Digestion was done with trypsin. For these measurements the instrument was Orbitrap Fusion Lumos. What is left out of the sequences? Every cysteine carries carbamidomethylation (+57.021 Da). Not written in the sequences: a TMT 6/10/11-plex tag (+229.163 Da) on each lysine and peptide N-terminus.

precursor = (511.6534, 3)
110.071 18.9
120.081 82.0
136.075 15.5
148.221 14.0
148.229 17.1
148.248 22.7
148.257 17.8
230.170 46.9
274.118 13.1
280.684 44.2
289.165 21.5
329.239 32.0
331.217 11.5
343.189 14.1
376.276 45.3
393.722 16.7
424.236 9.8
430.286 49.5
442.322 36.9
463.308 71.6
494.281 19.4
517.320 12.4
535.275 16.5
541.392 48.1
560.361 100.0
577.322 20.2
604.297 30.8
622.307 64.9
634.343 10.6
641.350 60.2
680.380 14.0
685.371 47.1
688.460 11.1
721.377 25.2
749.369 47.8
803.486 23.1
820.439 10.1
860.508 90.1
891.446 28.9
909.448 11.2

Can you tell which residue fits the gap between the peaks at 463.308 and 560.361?
The separation is 97.053, consistent with proline (P) at residue mass 97.053.

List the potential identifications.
{"VIVFDGIPSK": 0.99}

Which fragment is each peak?
y3 560.361; b6 860.508; imm(F) 120.081; y2 463.308; b3 541.392; intact tag 230.170; y1 376.276; y3^2+ 280.684; b2 442.322; b1 329.239; b5 803.486; b4 688.460

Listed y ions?
y1, y2 and y3.

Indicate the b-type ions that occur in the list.
b1, b2, b3, b4, b5 and b6.

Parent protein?
ATP binding cassette subfamily E member 1 (PSMC3, A0ABI7VRY4), residues 547 to 556.